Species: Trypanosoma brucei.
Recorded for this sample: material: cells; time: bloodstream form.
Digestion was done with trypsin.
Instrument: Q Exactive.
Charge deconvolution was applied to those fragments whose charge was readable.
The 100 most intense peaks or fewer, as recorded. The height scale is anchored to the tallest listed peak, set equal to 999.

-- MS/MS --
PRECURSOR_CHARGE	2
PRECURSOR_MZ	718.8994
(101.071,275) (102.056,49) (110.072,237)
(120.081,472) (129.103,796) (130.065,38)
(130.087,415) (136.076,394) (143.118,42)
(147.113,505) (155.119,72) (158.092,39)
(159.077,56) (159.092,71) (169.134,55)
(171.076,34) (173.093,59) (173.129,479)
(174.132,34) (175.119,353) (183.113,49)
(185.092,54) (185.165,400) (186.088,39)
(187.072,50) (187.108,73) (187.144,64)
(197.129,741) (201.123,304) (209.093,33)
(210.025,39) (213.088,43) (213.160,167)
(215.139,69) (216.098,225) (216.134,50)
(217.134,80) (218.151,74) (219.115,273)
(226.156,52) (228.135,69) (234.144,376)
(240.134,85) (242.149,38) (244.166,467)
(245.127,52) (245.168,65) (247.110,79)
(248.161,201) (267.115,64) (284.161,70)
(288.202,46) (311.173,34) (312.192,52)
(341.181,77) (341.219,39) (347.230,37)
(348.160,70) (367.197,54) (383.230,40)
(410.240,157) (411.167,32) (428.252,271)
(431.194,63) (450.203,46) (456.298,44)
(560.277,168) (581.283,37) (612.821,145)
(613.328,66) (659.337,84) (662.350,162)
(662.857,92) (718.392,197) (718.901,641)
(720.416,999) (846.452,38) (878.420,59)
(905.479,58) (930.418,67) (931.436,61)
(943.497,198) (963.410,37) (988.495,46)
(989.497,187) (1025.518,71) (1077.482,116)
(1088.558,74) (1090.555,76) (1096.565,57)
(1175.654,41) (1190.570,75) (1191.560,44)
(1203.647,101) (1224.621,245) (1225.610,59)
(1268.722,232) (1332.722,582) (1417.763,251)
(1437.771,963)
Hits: {"LVQAYRPDFLSK": "firm"}
Mods: none
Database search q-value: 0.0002
Ions assigned:
- imm Q, 101.071
- imm F, 120.081
- y1-H2O, 129.103
- y1-NH3, 130.087
- imm Y, 136.076
- y1, 147.113
- a2, 185.165
- b2, 213.160
- y2-H2O, 216.134
- y2, 234.144
- b3, 341.219
- y3, 347.230
- y10^2, 612.821
- y10^2 iso1, 613.328
- y11^2, 662.350
- y11^2 iso1, 662.857
- prec^2, 718.901
- b8, 943.497
- b9, 1090.555
- y9, 1096.565
- a10, 1175.654
- b10, 1203.647
- y10, 1224.621